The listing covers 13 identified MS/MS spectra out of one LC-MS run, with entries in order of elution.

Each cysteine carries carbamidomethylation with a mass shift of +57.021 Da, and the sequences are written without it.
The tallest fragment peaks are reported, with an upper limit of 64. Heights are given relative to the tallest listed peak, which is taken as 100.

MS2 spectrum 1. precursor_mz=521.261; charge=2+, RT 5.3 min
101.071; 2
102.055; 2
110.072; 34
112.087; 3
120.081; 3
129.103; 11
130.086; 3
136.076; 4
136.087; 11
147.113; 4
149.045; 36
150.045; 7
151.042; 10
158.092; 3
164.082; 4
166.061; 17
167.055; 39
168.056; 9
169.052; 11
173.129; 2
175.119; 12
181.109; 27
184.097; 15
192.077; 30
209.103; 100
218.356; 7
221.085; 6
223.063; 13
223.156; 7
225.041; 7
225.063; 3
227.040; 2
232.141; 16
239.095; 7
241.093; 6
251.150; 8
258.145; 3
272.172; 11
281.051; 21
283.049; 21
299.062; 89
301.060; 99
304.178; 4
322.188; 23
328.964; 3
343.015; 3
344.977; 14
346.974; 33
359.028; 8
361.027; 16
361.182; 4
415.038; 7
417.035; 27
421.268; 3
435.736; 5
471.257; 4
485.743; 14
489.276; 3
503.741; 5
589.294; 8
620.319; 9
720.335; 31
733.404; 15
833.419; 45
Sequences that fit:
- AHLMK(+100.02)EGR (prob. 0.99)
Intensity explained: 32%
Precursor neutral mass: 1040.507 Da
Explained peaks: y1 at 175.119, y2 at 232.141, y3 at 361.182, y4 at 589.294, y5 at 720.335, y6 at 833.419, y7^2 at 485.743, b2 at 209.103, b3 at 322.188, y1-NH3 at 158.092, b3-H2O at 304.178, a2 at 181.109, immonium E at 102.055, immonium H at 110.072, immonium R-NH3 at 112.087

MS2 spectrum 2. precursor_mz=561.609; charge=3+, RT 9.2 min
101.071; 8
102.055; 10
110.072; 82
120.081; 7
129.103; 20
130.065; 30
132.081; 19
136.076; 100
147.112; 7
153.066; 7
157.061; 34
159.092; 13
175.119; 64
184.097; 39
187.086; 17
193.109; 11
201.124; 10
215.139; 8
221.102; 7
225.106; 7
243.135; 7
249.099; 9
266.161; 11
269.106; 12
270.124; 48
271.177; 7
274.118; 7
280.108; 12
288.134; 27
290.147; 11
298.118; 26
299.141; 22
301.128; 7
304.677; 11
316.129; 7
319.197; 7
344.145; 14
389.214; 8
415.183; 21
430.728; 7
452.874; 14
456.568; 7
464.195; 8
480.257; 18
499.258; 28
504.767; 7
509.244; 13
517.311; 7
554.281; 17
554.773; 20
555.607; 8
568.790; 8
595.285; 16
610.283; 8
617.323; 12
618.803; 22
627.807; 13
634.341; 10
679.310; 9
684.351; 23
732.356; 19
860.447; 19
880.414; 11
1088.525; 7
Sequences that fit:
- EWLEQHKDK(+100.02)VDR (prob. 0.95)
Intensity explained: 42%
Precursor neutral mass: 1681.805 Da
Explained peaks: y1 at 175.119, y2 at 290.147, y3 at 389.214, y4 at 617.323, y5 at 732.356, y6 at 860.447, y6^2 at 430.728, y7^2 at 499.258, y9^2 at 627.807, y10^2 at 684.351, y10^3 at 456.568, b2 at 316.129, y8-H2O^2 at 554.281, y8-NH3^2 at 554.773, y9-H2O^2 at 618.803, b2-H2O at 298.118, a1 at 102.055, a2 at 288.134, prec-H2O^3 at 555.607, int(QHKD) at 509.244, immonium Q at 101.071, immonium H at 110.072, immonium W at 159.092

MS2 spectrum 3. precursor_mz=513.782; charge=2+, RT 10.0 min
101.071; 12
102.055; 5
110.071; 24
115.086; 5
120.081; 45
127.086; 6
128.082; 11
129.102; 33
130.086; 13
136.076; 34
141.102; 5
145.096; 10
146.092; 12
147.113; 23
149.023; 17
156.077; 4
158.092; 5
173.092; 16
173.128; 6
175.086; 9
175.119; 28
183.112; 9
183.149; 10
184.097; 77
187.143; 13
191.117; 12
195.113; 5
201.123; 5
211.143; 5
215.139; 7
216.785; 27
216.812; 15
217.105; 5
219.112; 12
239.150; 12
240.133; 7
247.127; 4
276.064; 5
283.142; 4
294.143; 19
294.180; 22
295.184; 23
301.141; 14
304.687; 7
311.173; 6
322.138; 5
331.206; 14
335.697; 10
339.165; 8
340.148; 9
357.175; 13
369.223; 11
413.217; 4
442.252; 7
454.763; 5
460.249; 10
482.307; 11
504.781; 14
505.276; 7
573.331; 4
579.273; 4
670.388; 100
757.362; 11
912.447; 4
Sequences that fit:
- QK(+100.02)PIEGVR (prob. 0.99)
Intensity explained: 27%
Precursor neutral mass: 1025.549 Da
Explained peaks: y1 at 175.119, y3 at 331.206, y4 at 460.249, y5 at 573.331, y6 at 670.388, y6^2 at 335.697, b2 at 357.175, y1-NH3 at 158.092, b2-H2O at 339.165, b2-NH3 at 340.148, a1 at 101.071, prec-H2O^2 at 504.781, prec-NH3^2 at 505.276, immonium E at 102.055

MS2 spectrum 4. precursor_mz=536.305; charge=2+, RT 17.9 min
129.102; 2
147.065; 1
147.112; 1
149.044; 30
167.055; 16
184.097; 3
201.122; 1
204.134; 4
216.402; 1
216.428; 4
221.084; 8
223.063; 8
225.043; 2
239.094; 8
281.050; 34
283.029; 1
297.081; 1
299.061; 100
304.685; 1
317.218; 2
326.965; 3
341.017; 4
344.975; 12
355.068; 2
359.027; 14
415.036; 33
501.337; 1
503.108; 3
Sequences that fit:
- ENK(+100.02)VAIIGK (prob. 0.90)
Intensity explained: 3%
Precursor neutral mass: 1070.595 Da
Explained peaks: y1 at 147.112, y2 at 204.134, y3 at 317.218, y5 at 501.337, y1-H2O at 129.102

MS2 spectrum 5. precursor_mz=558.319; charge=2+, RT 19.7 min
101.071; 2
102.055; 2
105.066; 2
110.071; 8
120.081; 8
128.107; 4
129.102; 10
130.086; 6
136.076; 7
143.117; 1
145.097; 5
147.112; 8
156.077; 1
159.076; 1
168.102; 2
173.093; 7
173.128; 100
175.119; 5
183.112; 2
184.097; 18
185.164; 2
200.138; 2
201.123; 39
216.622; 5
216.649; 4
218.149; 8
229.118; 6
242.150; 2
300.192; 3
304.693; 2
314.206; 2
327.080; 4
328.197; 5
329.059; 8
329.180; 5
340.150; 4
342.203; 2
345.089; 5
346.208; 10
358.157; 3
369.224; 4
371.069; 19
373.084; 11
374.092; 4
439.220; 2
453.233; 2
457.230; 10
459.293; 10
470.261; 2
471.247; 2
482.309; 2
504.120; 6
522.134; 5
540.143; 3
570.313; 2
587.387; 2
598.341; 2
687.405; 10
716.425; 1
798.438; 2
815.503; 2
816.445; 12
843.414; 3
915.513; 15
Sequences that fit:
- SIVEK(+100.02)IQAK (prob. 0.99)
Intensity explained: 62%
Precursor neutral mass: 1114.623 Da
Explained peaks: y1 at 147.112, y2 at 218.149, y3 at 346.208, y4 at 459.293, y5 at 687.405, y6 at 816.445, y7 at 915.513, b2 at 201.123, b3 at 300.192, b5^2 at 329.180, y1-H2O at 129.102, y1-NH3 at 130.086, y2-H2O at 200.138, y3-H2O at 328.197, y6-H2O at 798.438, b2-H2O at 183.112, a2 at 173.128, int(VE) at 229.118, int(IQ) at 242.150, int(K(+100.02)I-CO) at 314.206, int(K(+100.02)I) at 342.203, int(VEK(+100.02)-H2O) at 439.220, int(EK(+100.02)I-H2O) at 453.233, int(VEK(+100.02)) at 457.230, int(K(+100.02)IQ) at 470.261, int(EK(+100.02)I) at 471.247, int(IVEK(+100.02)) at 570.313, immonium Q at 101.071, immonium E at 102.055

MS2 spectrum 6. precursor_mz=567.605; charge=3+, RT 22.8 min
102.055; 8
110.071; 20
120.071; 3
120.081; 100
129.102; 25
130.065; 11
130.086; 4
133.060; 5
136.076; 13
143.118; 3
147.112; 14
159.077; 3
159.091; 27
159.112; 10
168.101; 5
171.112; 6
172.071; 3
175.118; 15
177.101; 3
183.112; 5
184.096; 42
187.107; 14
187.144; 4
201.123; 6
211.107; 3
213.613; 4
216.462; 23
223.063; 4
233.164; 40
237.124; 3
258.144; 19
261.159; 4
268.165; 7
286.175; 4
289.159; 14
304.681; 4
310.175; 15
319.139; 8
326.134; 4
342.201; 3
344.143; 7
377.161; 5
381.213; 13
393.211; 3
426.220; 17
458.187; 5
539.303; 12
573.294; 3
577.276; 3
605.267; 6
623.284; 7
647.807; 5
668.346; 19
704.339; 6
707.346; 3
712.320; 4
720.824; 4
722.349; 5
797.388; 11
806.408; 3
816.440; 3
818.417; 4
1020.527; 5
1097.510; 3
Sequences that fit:
- FIK(+100.02)DNWEELHNR (prob. 0.99)
Intensity explained: 48%
Precursor neutral mass: 1699.793 Da
Explained peaks: y1 at 175.118, y2 at 289.159, y3 at 426.220, y3^2 at 213.613, y4 at 539.303, y5 at 668.346, y6 at 797.388, y8 at 1097.510, y10^2 at 720.824, b2 at 261.159, y10-NH3^2 at 712.320, a2 at 233.164, int(IK(+100.02)) at 342.201, int(K(+100.02)D) at 344.143, int(K(+100.02)DN) at 458.187, immonium E at 102.055, immonium H at 110.071, immonium F at 120.081, immonium W at 159.091

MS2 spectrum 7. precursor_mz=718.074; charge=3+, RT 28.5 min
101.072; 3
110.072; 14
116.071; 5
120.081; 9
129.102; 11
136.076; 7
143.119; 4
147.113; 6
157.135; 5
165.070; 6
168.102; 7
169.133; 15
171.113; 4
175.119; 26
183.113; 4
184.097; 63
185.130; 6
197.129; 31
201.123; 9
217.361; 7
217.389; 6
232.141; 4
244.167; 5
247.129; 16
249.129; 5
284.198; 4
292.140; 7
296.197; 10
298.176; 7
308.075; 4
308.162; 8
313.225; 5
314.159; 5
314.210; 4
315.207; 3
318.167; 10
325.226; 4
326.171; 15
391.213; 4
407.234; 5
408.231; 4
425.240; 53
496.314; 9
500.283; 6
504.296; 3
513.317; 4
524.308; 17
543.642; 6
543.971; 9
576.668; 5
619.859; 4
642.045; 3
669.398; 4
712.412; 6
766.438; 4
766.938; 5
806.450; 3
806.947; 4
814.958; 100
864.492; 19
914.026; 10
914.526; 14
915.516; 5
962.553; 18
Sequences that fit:
- K(+100.02)PVVPGHVLVCPLRPVER (prob. 0.99)
Intensity explained: 63%
Precursor neutral mass: 2151.200 Da
Explained peaks: y1 at 175.119, y4 at 500.283, y10^2 at 619.859, y11^2 at 669.398, y13^2 at 766.438, y14^2 at 814.958, y15^2 at 864.492, y15^3 at 576.668, y16^2 at 914.026, y17^2 at 962.553, b2 at 326.171, b3 at 425.240, b4 at 524.308, b7^2 at 408.231, y14-NH3^2 at 806.450, b2-H2O at 308.162, b3-H2O at 407.234, a1 at 201.123, a2 at 298.176, a4 at 496.314, int(PV-CO) at 169.133, int(PV) at 197.129, int(PGH) at 292.140, int(PVV) at 296.197, int(VPGH) at 391.213, int(PGHVL) at 504.296, immonium H at 110.072, y13^2 M+1 at 766.938, y14-NH3^2 M+1 at 806.947, y16^2 M+1 at 914.526

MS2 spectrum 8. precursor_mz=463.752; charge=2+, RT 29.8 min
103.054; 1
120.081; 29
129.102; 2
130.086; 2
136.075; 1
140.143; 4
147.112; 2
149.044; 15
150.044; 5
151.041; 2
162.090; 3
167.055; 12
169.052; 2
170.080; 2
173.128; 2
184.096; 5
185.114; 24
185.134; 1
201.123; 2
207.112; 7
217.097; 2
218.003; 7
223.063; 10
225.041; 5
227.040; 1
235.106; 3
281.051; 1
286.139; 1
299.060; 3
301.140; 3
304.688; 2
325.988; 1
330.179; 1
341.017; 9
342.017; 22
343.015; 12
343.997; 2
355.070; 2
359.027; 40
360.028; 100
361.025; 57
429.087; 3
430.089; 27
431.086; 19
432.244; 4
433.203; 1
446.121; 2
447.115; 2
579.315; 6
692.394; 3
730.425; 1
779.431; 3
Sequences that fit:
- FSLFGK(+100.02)K (prob. 0.90)
Intensity explained: 14%
Precursor neutral mass: 925.489 Da
Explained peaks: y1 at 147.112, y3 at 432.244, y4 at 579.315, y5 at 692.394, y6 at 779.431, b2 at 235.106, y1-H2O at 129.102, y1-NH3 at 130.086, b2-H2O at 217.097, b3-H2O at 330.179, a2 at 207.112, immonium F at 120.081

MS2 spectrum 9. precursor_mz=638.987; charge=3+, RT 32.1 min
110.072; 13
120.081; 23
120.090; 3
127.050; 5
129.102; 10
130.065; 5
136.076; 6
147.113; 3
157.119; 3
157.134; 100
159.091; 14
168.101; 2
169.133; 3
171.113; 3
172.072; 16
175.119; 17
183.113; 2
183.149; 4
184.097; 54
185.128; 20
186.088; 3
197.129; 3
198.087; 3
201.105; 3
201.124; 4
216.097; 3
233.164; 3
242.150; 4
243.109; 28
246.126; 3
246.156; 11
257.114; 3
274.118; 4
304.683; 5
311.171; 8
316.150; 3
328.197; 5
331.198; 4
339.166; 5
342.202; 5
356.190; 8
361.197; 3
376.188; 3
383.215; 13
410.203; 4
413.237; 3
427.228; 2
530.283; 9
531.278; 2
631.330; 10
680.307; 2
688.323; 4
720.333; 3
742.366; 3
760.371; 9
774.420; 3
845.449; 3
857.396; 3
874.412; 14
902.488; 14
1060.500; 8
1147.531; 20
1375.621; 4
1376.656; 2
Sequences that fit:
- AIGNALK(+100.02)SWNETFHAR (prob. 0.99)
Intensity explained: 68%
Precursor neutral mass: 1913.939 Da
Explained peaks: y1 at 175.119, y2 at 246.156, y3 at 383.215, y4 at 530.283, y5 at 631.330, y6 at 760.371, y7 at 874.412, y8 at 1060.500, y9 at 1147.531, y10^2 at 688.323, b2 at 185.128, b3 at 242.150, b4 at 356.190, b5 at 427.228, y6-H2O at 742.366, y7-NH3 at 857.396, b4-NH3 at 339.166, b5-NH3 at 410.203, a2 at 157.134, a4 at 328.197, int(IG) at 171.113, int(GN) at 172.072, int(NA) at 186.088, int(GNA) at 243.109, int(SW) at 274.118, int(K(+100.02)S) at 316.150, int(LK(+100.02)) at 342.202, int(ALK(+100.02)) at 413.237, immonium H at 110.072, immonium F at 120.081, immonium W at 159.091

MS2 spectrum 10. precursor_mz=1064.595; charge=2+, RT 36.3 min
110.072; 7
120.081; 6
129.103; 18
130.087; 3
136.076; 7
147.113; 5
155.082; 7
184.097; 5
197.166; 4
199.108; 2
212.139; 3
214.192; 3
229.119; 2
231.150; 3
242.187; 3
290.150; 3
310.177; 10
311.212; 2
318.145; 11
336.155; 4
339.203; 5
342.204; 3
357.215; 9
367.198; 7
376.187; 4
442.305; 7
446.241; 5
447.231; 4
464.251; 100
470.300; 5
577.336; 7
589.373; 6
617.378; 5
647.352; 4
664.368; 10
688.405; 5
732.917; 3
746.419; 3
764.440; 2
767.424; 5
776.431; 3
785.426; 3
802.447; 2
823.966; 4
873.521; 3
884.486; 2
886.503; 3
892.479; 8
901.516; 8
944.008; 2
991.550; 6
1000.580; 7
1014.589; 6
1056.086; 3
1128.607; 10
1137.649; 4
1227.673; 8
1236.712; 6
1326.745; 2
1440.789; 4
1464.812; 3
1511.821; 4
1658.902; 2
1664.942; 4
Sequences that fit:
- KLDLFANVVHVK(+100.02)SLPGYK (prob. 0.99)
Intensity explained: 86%
Precursor neutral mass: 2127.175 Da
Explained peaks: y1 at 147.113, y2 at 310.177, y3 at 367.198, y4 at 464.251, y5 at 577.336, y6 at 664.368, y7 at 892.479, y8 at 991.550, y9 at 1128.607, y10 at 1227.673, y11 at 1326.745, y12 at 1440.789, y13 at 1511.821, y14 at 1658.902, y16^2 at 944.008, b2 at 242.187, b3 at 357.215, b4 at 470.300, b6 at 688.405, b7 at 802.447, b8 at 901.516, b9 at 1000.580, b10 at 1137.649, b11 at 1236.712, b12 at 1464.812, b12^2 at 732.917, b13^2 at 776.431, b14 at 1664.942, y1-H2O at 129.103, y1-NH3 at 130.087, y4-H2O at 446.241, b3-H2O at 339.203, b7-NH3 at 785.426, b8-NH3 at 884.486, b13-H2O^2 at 767.424, b14-H2O^2 at 823.966, a2 at 214.192, a4 at 442.305, a8 at 873.521, prec-NH3^2 at 1056.086, int(PG) at 155.082, int(LD) at 229.119, int(PGY) at 318.145, int(LDL) at 342.204, int(DLF) at 376.187, immonium H at 110.072, immonium F at 120.081, immonium Y at 136.076

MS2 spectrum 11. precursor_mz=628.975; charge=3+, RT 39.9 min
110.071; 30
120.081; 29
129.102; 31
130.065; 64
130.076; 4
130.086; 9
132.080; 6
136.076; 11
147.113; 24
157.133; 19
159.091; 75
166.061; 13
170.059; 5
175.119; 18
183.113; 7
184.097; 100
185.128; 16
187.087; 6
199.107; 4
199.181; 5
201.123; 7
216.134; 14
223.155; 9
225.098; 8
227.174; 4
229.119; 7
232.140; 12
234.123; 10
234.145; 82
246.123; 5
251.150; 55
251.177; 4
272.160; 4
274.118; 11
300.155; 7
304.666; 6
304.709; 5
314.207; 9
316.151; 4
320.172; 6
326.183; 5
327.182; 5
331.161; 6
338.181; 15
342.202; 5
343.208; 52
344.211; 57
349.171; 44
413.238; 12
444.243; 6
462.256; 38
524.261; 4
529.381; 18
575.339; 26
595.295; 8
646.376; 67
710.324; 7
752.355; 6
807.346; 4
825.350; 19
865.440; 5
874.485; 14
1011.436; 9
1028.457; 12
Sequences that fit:
- LHSWADDWK(+100.02)AILDSK (prob. 0.99)
Intensity explained: 60%
Precursor neutral mass: 1883.903 Da
Explained peaks: y1 at 147.113, y2 at 234.145, y3 at 349.171, y4 at 462.256, y5 at 575.339, y6 at 646.376, y7 at 874.485, b2 at 251.150, b3 at 338.181, b4 at 524.261, b5 at 595.295, b6 at 710.324, b7 at 825.350, b8 at 1011.436, y1-H2O at 129.102, y1-NH3 at 130.086, y2-H2O at 216.134, y3-H2O at 331.161, y4-H2O at 444.243, b3-H2O at 320.172, b7-H2O at 807.346, a2 at 223.155, int(AI-CO) at 157.133, int(AI) at 185.128, int(IL-CO) at 199.181, int(LD-CO) at 201.123, int(HS) at 225.098, int(IL) at 227.174, int(LD) at 229.119, int(SW-CO) at 246.123, int(K(+100.02)A-CO) at 272.160, int(SW) at 274.118, int(K(+100.02)A) at 300.155, int(LDS) at 316.151, int(ILD) at 342.202, int(K(+100.02)AI) at 413.238, immonium H at 110.071, immonium W at 159.091

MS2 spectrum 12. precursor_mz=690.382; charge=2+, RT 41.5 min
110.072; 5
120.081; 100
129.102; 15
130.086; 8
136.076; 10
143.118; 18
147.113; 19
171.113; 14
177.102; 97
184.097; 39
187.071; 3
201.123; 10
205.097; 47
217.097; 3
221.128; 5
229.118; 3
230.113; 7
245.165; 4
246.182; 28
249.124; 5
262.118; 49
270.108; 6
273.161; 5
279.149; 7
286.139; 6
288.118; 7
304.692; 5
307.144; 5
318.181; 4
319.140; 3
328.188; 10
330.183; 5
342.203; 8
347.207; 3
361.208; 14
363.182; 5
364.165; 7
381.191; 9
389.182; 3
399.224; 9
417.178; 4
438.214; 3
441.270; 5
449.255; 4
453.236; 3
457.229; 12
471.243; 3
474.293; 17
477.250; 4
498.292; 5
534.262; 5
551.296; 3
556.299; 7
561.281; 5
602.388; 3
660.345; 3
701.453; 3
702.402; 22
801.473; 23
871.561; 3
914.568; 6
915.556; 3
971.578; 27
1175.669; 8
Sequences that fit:
- GFGFGLVK(+100.02)LDVK (prob. 0.99)
Intensity explained: 73%
Precursor neutral mass: 1378.749 Da
Explained peaks: y1 at 147.113, y2 at 246.182, y3 at 361.208, y4 at 474.293, y5 at 702.402, y6 at 801.473, y8 at 971.578, y10 at 1175.669, b2 at 205.097, b3 at 262.118, y1-H2O at 129.102, y1-NH3 at 130.086, b6-H2O at 561.281, b7-H2O at 660.345, a2 at 177.102, int(GL-CO) at 143.118, int(GL) at 171.113, int(LD-CO) at 201.123, int(LD) at 229.118, int(FGL) at 318.181, int(VK(+100.02)) at 328.188, int(K(+100.02)L) at 342.203, int(LVK(+100.02)) at 441.270, int(K(+100.02)LD) at 457.229, int(GLVK(+100.02)) at 498.292, int(VK(+100.02)LD) at 556.299, immonium F at 120.081

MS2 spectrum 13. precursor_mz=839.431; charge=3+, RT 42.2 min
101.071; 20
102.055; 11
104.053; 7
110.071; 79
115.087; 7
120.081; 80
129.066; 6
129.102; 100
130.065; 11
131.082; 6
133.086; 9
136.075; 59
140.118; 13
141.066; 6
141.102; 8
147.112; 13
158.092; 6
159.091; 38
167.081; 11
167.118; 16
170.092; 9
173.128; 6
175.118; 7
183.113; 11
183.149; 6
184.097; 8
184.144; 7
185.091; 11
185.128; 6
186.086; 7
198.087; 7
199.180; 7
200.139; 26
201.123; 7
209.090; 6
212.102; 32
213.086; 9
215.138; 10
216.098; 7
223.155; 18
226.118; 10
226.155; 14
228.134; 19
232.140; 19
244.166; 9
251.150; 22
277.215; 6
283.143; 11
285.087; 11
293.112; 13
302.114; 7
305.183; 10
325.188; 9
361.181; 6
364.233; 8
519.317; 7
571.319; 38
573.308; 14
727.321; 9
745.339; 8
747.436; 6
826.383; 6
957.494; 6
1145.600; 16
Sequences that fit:
- ISVGSDADLVIWDPDSVK(+100.02)TISAK (prob. 0.90)
Intensity explained: 28%
Precursor neutral mass: 2515.271 Da
Explained peaks: y1 at 147.112, y3 at 305.183, y5 at 519.317, y6 at 747.436, y10 at 1145.600, y10^2 at 573.308, b2 at 201.123, b8 at 745.339, b10 at 957.494, y1-H2O at 129.102, y2-H2O at 200.139, b2-H2O at 183.113, b8-H2O at 727.321, a2 at 173.128, immonium W at 159.091

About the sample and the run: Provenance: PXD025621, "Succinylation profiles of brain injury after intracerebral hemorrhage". The material is from Mus musculus. Sample conditions: strain: C57BL/6; material: brain tissue; treatment: sham (saline injection); time: 3 days after surgery; extract: succinyllysine-enriched peptides. Digested with trypsin. Spectra were recorded on Q Exactive HF using HCD fragmentation.